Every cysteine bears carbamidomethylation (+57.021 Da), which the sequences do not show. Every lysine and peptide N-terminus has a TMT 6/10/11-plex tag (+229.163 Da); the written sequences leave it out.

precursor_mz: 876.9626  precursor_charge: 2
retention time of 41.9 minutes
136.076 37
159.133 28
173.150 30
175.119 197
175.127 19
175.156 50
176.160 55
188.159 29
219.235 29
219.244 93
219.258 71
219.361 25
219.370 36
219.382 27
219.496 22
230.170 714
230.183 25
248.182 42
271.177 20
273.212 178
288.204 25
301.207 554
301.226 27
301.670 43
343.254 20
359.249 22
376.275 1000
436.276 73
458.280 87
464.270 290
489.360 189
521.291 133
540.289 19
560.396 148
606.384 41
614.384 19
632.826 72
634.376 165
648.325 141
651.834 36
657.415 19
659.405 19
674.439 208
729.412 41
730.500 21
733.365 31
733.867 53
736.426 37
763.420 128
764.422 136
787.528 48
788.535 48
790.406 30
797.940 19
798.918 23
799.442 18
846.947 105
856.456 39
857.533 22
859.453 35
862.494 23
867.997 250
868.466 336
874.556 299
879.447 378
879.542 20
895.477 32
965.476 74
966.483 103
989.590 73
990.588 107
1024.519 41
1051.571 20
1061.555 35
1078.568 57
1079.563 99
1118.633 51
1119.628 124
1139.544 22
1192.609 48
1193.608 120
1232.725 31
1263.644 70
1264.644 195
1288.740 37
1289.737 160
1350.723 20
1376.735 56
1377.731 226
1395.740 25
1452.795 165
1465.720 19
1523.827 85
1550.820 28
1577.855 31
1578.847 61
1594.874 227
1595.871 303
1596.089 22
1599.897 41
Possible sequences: {"LDRDEELMAYLR": "highly likely, 90%"}
Chemical formula: C73[13C]4H126N19[15N]O24S
Bond coverage: 8 of 11
Residues whose order the peaks leave open: E6-A9
Peak annotations:
m/z 175.119: y1
m/z 288.204: y2
m/z 895.477: y7
m/z 1024.519: y8
m/z 1139.544: y9
m/z 648.325: y10²⁺
m/z 343.254: b1
m/z 458.280: b2
m/z 614.384: b3
m/z 729.412: b4
m/z 651.834: b9²⁺
m/z 1465.720: b10
m/z 733.365: b10²⁺
m/z 271.177: y2-NH3
m/z 136.076: Imm-Y
m/z 230.170: intact tag
m/z 733.867: b10²⁺ 13C
Probably mixed in: AYGLEDSINAIK (2+), giving y1 376.275, b2 464.270, y2 489.360, b3 521.291, y3 560.396, b4 634.376, y4 674.439, b5 763.420, y5 787.528, y6 874.556, b7 965.476, y7 989.590, b8 1078.568, y8 1118.633, b9 1192.609, b10 1263.644, y10 1288.740, b11 1376.735

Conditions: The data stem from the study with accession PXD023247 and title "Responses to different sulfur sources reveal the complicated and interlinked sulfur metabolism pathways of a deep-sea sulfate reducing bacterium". In terms of species, the sample is from Oceanidesulfovibrio marinus. Experimental condition: run type: fraction series; strain: CS1; material: cells. Digestion: trypsin. Run on Q Exactive Plus, fragmented with HCD.